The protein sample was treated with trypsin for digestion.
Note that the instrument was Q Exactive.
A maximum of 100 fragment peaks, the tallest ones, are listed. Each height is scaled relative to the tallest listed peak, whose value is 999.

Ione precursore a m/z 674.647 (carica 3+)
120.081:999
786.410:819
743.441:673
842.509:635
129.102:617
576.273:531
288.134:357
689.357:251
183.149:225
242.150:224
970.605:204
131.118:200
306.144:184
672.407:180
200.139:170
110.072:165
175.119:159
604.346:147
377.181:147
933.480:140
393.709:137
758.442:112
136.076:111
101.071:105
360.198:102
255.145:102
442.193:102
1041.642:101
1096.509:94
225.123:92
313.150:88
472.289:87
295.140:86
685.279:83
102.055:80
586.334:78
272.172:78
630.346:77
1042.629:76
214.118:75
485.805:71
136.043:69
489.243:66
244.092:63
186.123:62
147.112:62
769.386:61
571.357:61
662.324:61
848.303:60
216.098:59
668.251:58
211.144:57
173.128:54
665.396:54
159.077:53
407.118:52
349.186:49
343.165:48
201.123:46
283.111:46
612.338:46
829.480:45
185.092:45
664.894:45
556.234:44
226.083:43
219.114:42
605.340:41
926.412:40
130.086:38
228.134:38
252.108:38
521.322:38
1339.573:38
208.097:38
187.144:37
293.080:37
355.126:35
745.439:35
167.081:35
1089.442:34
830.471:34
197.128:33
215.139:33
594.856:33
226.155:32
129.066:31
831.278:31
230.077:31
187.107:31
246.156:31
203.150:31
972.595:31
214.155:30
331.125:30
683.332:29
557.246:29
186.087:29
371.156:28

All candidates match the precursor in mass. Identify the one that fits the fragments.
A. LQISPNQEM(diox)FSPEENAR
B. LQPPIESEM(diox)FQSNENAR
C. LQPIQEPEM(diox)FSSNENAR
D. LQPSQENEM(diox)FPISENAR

Final answer: D, LQPSQENEM(diox)FPISENAR. Matched b and y ions stand at 6 for A, 5 for B, 5 for C and 14 for D.

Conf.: 90%
Fragment assignments: y1 175.12, y2 246.16, y3 360.20, y4 489.24, y5 576.27, y6 689.36, y7 786.41, y7++ 393.71, y8 933.48, y9 1096.51, b2 242.15, b6 683.33, b8 926.41, b9 1089.44, y7-NH3 769.39, b2-NH3 225.12, a2 214.16, internal-QPS-H2O 295.14, internal-QPS 313.15, internal-SEN 331.13, internal-PSQE 442.19, internal-PSQEN 556.23, internal-PSQENE 685.28, Imm-Q 101.07, Imm-E 102.06, Imm-F 120.08